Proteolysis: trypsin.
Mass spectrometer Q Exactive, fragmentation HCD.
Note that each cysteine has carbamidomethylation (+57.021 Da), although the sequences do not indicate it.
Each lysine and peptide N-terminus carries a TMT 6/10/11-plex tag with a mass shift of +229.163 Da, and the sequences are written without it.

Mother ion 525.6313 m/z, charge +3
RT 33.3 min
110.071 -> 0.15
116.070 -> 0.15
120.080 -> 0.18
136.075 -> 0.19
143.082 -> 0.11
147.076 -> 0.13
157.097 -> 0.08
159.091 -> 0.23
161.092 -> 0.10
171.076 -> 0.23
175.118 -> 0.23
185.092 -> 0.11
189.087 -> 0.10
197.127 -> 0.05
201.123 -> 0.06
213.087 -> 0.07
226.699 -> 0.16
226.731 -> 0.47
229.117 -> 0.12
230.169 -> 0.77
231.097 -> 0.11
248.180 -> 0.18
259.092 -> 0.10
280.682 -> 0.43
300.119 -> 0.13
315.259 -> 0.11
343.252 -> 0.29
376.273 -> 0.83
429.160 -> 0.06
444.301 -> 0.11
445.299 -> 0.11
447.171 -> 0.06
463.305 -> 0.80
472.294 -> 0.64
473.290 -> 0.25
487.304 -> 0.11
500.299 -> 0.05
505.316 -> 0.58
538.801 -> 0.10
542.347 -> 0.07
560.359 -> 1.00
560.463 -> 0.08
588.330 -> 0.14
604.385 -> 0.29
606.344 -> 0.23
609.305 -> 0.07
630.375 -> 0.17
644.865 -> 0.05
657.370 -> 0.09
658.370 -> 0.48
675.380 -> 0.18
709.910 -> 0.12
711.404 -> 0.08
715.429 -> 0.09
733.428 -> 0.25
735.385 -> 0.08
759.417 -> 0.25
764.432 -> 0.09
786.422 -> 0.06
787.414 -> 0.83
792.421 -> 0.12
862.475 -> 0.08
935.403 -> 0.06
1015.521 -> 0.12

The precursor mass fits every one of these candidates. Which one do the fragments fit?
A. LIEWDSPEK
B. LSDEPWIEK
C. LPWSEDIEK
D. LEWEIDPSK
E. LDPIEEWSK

D; LEWEIDPSK. Matches among the b and y ions: 3 for A, 3 for B, 5 for C, 10 for D and 3 for E.

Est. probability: 0.99
Annotation:
560.359 y3
376.273 y1
787.414 b4
463.305 y2
230.169 tag ion
472.294 b2
658.370 b3
280.682 y3^2
343.252 b1
759.417 a4
473.290 b2 M+1
159.091 imm. W
675.380 y4
630.375 a3
300.119 int(DPS)
1015.521 b6
229.117 int(ID)
315.259 a1
445.299 y2-H2O
444.301 a2
185.092 int(PS)
657.370 y4-H2O
157.097 int(PS-CO)
542.347 y3-H2O
213.087 int(DP)
201.123 int(ID-CO)